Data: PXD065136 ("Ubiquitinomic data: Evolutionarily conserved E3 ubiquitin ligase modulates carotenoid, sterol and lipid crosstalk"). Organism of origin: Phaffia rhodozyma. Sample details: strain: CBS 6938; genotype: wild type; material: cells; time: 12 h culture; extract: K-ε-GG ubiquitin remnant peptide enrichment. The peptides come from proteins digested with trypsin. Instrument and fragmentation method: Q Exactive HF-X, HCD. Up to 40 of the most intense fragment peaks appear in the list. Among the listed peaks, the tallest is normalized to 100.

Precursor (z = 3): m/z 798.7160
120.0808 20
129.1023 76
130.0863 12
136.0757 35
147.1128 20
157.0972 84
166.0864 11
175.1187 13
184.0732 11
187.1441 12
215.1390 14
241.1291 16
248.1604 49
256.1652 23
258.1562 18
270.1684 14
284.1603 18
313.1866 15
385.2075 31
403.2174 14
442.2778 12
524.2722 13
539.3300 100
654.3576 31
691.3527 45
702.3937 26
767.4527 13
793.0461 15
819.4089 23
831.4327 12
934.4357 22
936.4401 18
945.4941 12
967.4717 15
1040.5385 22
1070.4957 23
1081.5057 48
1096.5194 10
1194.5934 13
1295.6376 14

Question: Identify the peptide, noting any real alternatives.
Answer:
- TRPLADLSADEEEAEKDFETK - 99%

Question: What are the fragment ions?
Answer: y1 +K at 147.1128, y2 +T at 248.1604, y4 +FE at 524.2722, y8 at 967.4717, y9 +E at 1096.5194, b2 +TR at 258.1562, b5 +PLA at 539.3300, b5^2 at 270.1684, b6 +D at 654.3576, b10 at 1040.5385, y1-H2O at 129.1023, y1-NH3 at 130.0863, b2-NH3 at 241.1291, precursor-NH3^3 at 793.0461, imm F at 120.0808